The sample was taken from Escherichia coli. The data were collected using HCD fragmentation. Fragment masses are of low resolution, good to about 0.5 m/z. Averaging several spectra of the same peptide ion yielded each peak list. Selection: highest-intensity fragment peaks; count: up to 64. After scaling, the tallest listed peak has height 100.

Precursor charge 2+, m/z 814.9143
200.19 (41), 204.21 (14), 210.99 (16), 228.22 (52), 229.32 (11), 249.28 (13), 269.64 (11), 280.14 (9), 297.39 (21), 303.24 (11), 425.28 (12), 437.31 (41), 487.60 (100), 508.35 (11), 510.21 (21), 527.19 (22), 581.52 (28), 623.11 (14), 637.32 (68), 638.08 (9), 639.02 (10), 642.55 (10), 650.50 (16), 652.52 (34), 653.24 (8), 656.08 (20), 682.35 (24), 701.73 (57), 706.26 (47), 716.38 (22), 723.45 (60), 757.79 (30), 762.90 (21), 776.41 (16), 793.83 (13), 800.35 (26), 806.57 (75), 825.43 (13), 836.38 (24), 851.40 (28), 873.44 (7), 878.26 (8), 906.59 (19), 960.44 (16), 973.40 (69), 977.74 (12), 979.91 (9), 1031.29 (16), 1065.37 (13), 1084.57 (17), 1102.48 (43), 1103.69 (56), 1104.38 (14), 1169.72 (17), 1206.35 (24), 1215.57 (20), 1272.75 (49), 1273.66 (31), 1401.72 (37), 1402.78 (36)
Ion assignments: 200.19 is a_2 | 210.99 is b_2-17 | 228.22 is b_2 | 303.24 is y_2 | 487.60 is y_8(2+) | 510.21 is b_5-17 | 527.19 is b_5 | 581.52 is y_4 | 637.32 is y_11(2+) | 652.52 is y_5 | 701.73 is y_12(2+) | 723.45 is y_6 | 757.79 is y_13(2+) | 776.41 is b_7-17 | 836.38 is y_7 | 906.59 is b_8 | 960.44 is b_9-17 | 973.40 is y_8 | 977.74 is b_9 | 1084.57 is y_9-18 | 1102.48 is y_9 | 1215.57 is y_10 | 1272.75 is y_11 | 1273.66 is y_11 13C | 1401.72 is y_12 | 1402.78 is y_12 13C
First choice: NLEGLEHIAAFMQR, almost certain, 99%
Calculated mass: 1627.8141 Da; Share of listed intensity explained: 58%; Source protein: Glutathione S-transferase GstA (gstA, P0A9D2); Location: 171-184; Organism: Escherichia coli; Order not shown by the fragments: F11-M12, Q13-R14